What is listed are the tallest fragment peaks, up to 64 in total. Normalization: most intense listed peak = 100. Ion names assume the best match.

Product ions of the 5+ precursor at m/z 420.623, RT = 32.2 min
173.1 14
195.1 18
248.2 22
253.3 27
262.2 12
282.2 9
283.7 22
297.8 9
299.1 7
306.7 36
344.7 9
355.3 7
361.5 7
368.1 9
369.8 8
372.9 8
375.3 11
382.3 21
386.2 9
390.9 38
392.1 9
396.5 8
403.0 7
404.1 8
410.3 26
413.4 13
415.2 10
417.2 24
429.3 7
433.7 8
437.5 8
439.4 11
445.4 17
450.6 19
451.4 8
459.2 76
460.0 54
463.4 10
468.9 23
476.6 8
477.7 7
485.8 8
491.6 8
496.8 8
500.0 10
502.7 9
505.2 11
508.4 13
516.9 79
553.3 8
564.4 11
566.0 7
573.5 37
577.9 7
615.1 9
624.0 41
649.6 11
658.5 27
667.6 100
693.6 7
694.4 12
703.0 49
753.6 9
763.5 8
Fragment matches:
m/z 553.3: y5
m/z 355.3: y6++
m/z 390.9: y7++
m/z 459.2: y8++
m/z 516.9: y9++
m/z 573.5: y10++
m/z 624.0: y11++
m/z 667.6: y12++
m/z 703.0: y13++
m/z 753.6: y14++
m/z 195.1: b2
m/z 282.2: b3
m/z 410.3: b4
m/z 262.2: b5++
m/z 297.8: b6++
m/z 763.5: y7-NH3
m/z 505.2: b5-H2O
m/z 417.2: precursor-H2O^5
Shortlist:
- HGSKLATASTIDHARHGSPR (99%)
Modified residues: none
Monoisotopic mass: 2098.0780 Da
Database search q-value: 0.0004
From protein: Myelin basic protein (MBP, A0ABM5GB13)
Protein's organism: Pogona vitticeps

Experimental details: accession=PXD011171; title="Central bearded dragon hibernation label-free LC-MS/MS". Species sampled: Pogona vitticeps. Protease: trypsin. Instrument used: Orbitrap Fusion Lumos. Fragment masses are of low resolution, good to about 0.5 m/z.